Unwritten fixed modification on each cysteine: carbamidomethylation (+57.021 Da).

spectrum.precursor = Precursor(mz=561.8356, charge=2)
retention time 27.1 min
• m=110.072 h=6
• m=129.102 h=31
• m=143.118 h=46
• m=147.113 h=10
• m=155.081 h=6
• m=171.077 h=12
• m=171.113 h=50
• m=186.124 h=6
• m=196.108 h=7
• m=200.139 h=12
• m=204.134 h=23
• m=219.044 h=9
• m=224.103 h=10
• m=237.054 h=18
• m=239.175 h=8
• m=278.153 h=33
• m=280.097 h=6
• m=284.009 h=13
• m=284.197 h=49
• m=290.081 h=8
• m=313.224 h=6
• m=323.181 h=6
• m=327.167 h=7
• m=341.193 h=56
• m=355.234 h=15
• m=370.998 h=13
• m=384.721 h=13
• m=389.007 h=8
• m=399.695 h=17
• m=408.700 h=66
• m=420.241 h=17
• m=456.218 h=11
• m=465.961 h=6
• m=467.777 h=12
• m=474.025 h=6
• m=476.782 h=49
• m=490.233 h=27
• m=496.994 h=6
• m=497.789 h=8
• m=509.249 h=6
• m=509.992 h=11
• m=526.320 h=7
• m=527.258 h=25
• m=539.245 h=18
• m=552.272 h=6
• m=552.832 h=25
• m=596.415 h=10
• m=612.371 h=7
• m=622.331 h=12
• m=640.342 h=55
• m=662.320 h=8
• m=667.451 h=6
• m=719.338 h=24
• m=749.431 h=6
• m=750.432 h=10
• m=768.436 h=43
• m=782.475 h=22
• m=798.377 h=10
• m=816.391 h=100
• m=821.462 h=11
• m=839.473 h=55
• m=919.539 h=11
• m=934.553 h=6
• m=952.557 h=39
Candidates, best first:
1. AVLAKLADHGK: 0.99
Chemical formula: C50H87N15O14
Error: +0.8 ppm
Matched intensity: 61%
Bond coverage: 10 of 10
From protein: 5'-nucleotidase domain-containing protein 3 (NT5DC3, Q86UY8)
Protein positions: 283-293
Protein's organism: Homo sapiens
Explained peaks:
• m=110.072 h=6 imm. H
• m=129.102 h=31 y1-H2O
• m=143.118 h=46 a2
• m=147.113 h=10 y1
• m=155.081 h=6 ?
• m=171.077 h=12 ?
• m=171.113 h=50 b2
• m=186.124 h=6 y2-H2O
• m=196.108 h=7 ?
• m=200.139 h=12 int(AK)
• m=204.134 h=23 y2
• m=219.044 h=9 ?
• m=224.103 h=10 ?
• m=237.054 h=18 ?
• m=239.175 h=8 ?
• m=278.153 h=33 ?
• m=280.097 h=6 ?
• m=284.009 h=13 ?
• m=284.197 h=49 b3
• m=290.081 h=8 ?
• m=313.224 h=6 int(LAK)
• m=323.181 h=6 y3-H2O
• m=327.167 h=7 ?
• m=341.193 h=56 y3
• m=355.234 h=15 b4
• m=370.998 h=13 ?
• m=384.721 h=13 y7++
• m=389.007 h=8 ?
• m=399.695 h=17 ?
• m=408.700 h=66 ?
• m=420.241 h=17 y8++
• m=456.218 h=11 y4
• m=465.961 h=6 ?
• m=467.777 h=12 y9-H2O++
• m=474.025 h=6 ?
• m=476.782 h=49 y9++
• m=490.233 h=27 ?
• m=496.994 h=6 ?
• m=497.789 h=8 ?
• m=509.249 h=6 y5-H2O
• m=509.992 h=11 ?
• m=526.320 h=7 y10++
• m=527.258 h=25 y5
• m=539.245 h=18 ?
• m=552.272 h=6 ?
• m=552.832 h=25 parent-H2O++
• m=596.415 h=10 b6
• m=612.371 h=7 ?
• m=622.331 h=12 y6-H2O
• m=640.342 h=55 y6
• m=662.320 h=8 ?
• m=667.451 h=6 b7
• m=719.338 h=24 ?
• m=749.431 h=6 ?
• m=750.432 h=10 y7-H2O
• m=768.436 h=43 y7
• m=782.475 h=22 b8
• m=798.377 h=10 ?
• m=816.391 h=100 ?
• m=821.462 h=11 y8-H2O
• m=839.473 h=55 y8
• m=919.539 h=11 b9
• m=934.553 h=6 y9-H2O
• m=952.557 h=39 y9

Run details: Sample origin: Homo sapiens. Protease: trypsin. Fragmentation technique: HCD.